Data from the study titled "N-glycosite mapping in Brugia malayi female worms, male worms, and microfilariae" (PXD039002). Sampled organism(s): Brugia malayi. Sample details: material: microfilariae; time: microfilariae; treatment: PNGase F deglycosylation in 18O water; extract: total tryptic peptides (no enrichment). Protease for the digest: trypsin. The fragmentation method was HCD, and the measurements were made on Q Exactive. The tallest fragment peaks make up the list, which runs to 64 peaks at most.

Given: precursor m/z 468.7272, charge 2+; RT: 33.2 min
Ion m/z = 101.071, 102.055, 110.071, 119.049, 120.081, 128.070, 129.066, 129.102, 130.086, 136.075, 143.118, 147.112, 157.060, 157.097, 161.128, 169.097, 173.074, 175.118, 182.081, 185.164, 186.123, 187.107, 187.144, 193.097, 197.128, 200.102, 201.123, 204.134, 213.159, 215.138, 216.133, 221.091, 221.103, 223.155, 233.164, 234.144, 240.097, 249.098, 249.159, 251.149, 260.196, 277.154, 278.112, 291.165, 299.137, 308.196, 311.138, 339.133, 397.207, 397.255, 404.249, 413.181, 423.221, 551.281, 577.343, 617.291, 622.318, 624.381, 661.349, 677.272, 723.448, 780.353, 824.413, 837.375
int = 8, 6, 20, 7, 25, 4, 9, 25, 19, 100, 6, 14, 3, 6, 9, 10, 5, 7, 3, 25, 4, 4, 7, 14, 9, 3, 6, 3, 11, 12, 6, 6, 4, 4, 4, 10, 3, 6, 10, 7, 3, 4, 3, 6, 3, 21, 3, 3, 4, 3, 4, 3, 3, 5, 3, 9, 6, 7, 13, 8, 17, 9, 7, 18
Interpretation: VGYGYYSK - 99%
Chemical formula: C45H61N9O13; Calculated mass: 935.4389 Da; Matched intensity: 37%; Bonds covered: 6 of 7; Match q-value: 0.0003; Organism: Brugia malayi; Observed mass: 935.440 Da; Order not fixed by the main ion series: G4-Y5
Fragment matches: 129.102 = a2, 130.086 = y1-NH3, 136.075 = immonium Y, 147.112 = y1, 157.097 = b2, 216.133 = y2-H2O, 234.144 = y2, 278.112 = internal-GYG, 397.207 = y3, 617.291 = y5, 780.353 = y6, 837.375 = y7